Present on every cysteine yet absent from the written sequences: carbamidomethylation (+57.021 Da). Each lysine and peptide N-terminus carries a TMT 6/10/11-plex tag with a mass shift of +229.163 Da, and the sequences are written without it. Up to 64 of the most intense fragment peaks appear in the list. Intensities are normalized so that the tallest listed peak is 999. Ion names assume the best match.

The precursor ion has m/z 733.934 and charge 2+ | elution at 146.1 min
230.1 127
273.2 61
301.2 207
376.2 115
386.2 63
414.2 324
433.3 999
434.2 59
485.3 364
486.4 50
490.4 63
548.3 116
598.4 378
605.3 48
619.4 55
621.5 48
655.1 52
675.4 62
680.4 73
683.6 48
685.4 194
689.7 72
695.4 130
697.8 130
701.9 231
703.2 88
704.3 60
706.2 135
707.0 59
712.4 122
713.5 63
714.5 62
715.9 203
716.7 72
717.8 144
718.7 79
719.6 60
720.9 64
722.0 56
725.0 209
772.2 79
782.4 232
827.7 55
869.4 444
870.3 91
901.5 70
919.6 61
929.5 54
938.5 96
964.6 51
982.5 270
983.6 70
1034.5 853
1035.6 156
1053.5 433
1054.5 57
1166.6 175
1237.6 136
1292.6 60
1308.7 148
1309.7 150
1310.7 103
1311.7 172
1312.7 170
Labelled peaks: 273.2 (a1+), 301.2 (b1+), 376.2 (y1+), 386.2 (a2+), 414.2 (b2+), 433.3 (y2+), 434.2 (y2+ 13C), 485.3 (b3+), 486.4 (b3+ 13C), 548.3 (y3+), 598.4 (b4+), 685.4 (b5+), 695.4 (y4+), 725.0 (precursor-H2O++), 782.4 (y5+), 869.4 (y6+), 870.3 (y6+ 13C), 901.5 (b7-H2O+), 919.6 (b7+), 964.6 (y7-H2O+), 982.5 (y7+), 983.6 (y7+ 13C), 1034.5 (b8+), 1035.6 (b8+ 13C), 1053.5 (y8+), 1054.5 (y8+ 13C), 1166.6 (y9+)
Assignment: AIALSSFDGK [99%]
Molecular formula: C61[13C]8H113N13[15N]2O19
Matched intensity: 64%
Bond coverage: 9 of 9
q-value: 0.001
Protein: Tubby-related protein 1 (Tulp1, Q9Z273)
Position in protein: 530-539
Precursor neutral mass: 1465.853 Da
Peptide ends: one end was not made by the enzyme
Stretches of unproven order: none

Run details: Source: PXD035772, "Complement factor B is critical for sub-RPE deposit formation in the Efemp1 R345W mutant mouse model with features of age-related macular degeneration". The sample was sourced from Mus musculus. The proteins underwent trypsin digestion. The mass spectrometer used was Orbitrap Fusion Lumos, with CID as the fragmentation method. Fragment masses are of low resolution, good to about 0.5 m/z.